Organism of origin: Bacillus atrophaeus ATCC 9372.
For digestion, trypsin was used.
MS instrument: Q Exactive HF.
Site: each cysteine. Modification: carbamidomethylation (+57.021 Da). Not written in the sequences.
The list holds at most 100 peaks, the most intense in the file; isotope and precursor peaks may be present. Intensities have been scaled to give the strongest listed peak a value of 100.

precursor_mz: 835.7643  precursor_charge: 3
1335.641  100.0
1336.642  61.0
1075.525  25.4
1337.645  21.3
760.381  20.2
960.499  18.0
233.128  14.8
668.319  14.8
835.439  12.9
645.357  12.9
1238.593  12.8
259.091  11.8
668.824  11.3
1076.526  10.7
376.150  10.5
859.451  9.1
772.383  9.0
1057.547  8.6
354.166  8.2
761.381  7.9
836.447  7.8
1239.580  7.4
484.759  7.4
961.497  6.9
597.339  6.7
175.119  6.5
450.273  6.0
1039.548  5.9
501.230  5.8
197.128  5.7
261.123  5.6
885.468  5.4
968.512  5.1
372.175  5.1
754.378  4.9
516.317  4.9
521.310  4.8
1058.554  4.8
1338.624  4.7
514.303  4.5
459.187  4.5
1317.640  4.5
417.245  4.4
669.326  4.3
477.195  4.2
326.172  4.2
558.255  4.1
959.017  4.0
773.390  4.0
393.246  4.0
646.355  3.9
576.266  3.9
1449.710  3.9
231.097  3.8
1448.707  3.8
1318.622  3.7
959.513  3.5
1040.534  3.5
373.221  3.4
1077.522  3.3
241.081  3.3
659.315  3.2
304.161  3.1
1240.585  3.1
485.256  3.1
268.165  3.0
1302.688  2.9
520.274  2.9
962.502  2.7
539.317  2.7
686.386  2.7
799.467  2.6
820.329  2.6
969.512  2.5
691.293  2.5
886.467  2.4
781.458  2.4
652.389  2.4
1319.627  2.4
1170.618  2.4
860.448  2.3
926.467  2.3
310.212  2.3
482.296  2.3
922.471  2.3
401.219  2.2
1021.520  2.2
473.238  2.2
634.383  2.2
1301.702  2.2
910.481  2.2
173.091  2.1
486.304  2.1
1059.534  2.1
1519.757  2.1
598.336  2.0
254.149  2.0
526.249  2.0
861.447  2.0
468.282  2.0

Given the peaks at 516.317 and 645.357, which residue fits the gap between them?
Here the gap is 129.040, a match for glutamate (E) with its residue mass of 129.043.

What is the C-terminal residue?
That is arginine (R).

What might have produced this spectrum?
EEIFGPVLTAIPYDTVDEVIER
Estimated probability: 99%

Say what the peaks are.
175.119: y1 | 304.161: y2 | 417.245: y3 | 516.317: y4 | 645.357: y5 | 760.381: y6 | 859.451: y7 | 960.499: y8 | 1075.525: y9 | 1238.593: y10 | 1335.641: y11 | 668.319: y11++ | 1448.707: y12 | 1519.757: y13 | 259.091: b2 | 372.175: b3 | 576.266: b5 | 772.383: b7 | 885.468: b8 | 1057.547: b10 | 1317.640: y11-H2O | 1318.622: y11-NH3 | 659.315: y11-H2O++ | 241.081: b2-H2O | 354.166: b3-H2O | 501.230: b4-H2O | 558.255: b5-H2O | 754.378: b7-H2O | 968.512: b9-H2O | 1039.548: b10-H2O | 231.097: a2 | 173.091: internal TA | 197.128: internal PV | 233.128: internal PY-CO | 254.149: internal GPV | 261.123: internal PY | 310.212: internal PVL | 376.150: internal PYD | 401.219: internal FGPV | 477.195: internal PYDT | 482.296: internal PVLTA | 691.293: internal PYDTVD | 646.355: y5 M+1 | 668.824: y11++ M+1 | 669.326: y11++ M+2 | 761.381: y6 M+1 | 773.390: b7 M+1 | 860.448: y7 M+1 | 861.447: y7 M+2 | 886.467: b8 M+1 | 961.497: y8 M+1 | 962.502: y8 M+2 | 969.512: b9-H2O M+1 | 1058.554: b10 M+1 | 1076.526: y9 M+1 | 1077.522: y9 M+2 | 1319.627: y11-NH3 M+1 | 1336.642: y11 M+1 | 1337.645: y11 M+2 | 1449.710: y12 M+1

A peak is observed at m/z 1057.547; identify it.
m/z 1057.547 corresponds to b10, i.e. the first 10 residues (EEIFGPVLTA), charge 1+.

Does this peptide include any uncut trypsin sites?
No, none.